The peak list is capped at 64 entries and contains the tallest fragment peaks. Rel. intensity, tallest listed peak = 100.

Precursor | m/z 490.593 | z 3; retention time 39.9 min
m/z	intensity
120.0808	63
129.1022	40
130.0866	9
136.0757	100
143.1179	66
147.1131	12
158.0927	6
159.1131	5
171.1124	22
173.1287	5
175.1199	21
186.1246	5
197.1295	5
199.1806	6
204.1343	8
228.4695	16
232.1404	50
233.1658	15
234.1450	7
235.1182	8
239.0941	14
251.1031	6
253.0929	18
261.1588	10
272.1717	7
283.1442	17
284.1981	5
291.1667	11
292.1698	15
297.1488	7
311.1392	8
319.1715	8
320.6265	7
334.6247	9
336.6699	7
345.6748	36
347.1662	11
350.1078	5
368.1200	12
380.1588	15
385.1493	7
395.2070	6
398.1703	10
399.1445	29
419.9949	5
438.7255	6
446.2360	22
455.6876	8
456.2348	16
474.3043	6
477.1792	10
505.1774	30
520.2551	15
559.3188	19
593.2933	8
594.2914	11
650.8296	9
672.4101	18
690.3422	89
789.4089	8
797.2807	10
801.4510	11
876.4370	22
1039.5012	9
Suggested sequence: GIIFYSVPHHGSR
Confidence: 99%
Modified residues: none; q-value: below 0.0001; Species: Homo sapiens; Precursor neutral mass: 1468.757 Da
Peaks accounted for:
120.08  imm(F)
136.08  imm(Y)
143.12  a2
158.09  y1-NH3
171.11  b2
175.12  y1
197.13  int VP
233.17  int IF-CO
235.12  int PH
251.10  int YS
261.16  int IF
283.14  int FY-CO
284.20  b3
297.15  y5 2+
311.14  int FY
319.17  y3
336.67  y6-H2O 2+
345.67  y6 2+
380.16  int FYS-H2O
395.21  y7 2+
398.17  int FYS
438.73  y8 2+
456.23  y4
520.26  y9 2+
593.29  y5
690.34  y6
789.41  y7
876.44  y8
1039.50  y9
Another precursor seems to contribute: HDDHYELIVDGR [z=3] - y2 232.14, b2 253.09, y3 347.17, b3 368.12, y4 446.24, b4 505.18, y5 559.32, b6 797.28, y7 801.45

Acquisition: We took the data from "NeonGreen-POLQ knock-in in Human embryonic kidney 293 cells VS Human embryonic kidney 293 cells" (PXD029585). Biological source: Homo sapiens. Proteins were proteolysed with trypsin. The mass spectrometer used was Orbitrap Exploris 480, with HCD as the fragmentation method.